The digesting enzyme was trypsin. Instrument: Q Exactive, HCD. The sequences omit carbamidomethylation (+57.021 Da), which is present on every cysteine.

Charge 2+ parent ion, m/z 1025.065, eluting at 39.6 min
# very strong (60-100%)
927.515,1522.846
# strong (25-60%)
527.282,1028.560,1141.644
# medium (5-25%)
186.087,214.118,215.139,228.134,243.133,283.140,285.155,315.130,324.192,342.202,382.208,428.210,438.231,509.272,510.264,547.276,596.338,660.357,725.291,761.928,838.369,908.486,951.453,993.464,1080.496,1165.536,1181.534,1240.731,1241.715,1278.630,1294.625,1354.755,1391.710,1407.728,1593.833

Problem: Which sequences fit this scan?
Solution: ELVNAPANVLTPAVLAEEAK, probability 99%

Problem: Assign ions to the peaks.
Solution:
186.087	internal NA
214.118	internal VN
215.139	a2
243.133	b2
283.140	internal NAP
285.155	internal VNA
324.192	b3-H2O
342.202	b3
382.208	internal VNAP
438.231	b4-H2O
509.272	b5-H2O
527.282	b5
547.276	y5
596.338	internal PANVLT
660.357	y6
761.928	y15 2+
908.486	b9
927.515	y9
1028.560	y10
1141.644	y11
1354.755	y13
1522.846	y15

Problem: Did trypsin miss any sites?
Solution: The peptide contains none.

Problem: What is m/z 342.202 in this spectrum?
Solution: It is b3 at m/z 342.202: the first 3 residues (ELV), charge 1+.

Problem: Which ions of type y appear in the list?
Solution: y5, y6, y9, y10, y11, y13 and y15.